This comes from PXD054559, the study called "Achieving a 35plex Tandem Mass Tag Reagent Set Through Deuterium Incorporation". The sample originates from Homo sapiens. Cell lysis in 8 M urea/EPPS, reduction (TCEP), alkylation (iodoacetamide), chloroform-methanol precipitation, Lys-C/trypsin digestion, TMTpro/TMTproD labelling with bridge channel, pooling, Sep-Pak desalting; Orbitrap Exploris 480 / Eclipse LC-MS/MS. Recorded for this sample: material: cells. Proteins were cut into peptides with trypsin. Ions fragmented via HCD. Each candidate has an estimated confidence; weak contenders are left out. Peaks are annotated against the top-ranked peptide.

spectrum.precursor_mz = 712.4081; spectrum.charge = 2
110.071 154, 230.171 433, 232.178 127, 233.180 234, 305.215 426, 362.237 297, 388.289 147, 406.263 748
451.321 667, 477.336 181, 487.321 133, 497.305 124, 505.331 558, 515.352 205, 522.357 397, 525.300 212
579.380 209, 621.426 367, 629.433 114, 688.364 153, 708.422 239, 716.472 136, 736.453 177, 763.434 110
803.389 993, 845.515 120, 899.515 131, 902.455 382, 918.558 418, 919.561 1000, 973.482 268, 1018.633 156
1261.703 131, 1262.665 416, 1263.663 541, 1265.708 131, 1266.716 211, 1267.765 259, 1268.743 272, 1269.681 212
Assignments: {"y1": 451.32, "y2": 522.36, "y3": 621.43, "y4": 736.45, "y5": 899.52, "b1": 362.24, "b2": 525.30, "b3": 688.36, "b4": 803.39, "b5": 902.46, "y2-17": 505.33, "a2": 497.31, "cleaved tag": 305.22}
Peptide call: (+304.21)-GYYDVAK(+304.21)
Assignment confidence: near certain
Next best: none close
Theoretical neutral mass: 1422.8004 Da
Precursor error: +0.9 ppm
Explained intensity: 40%
Cleavages seen: 6 of 6
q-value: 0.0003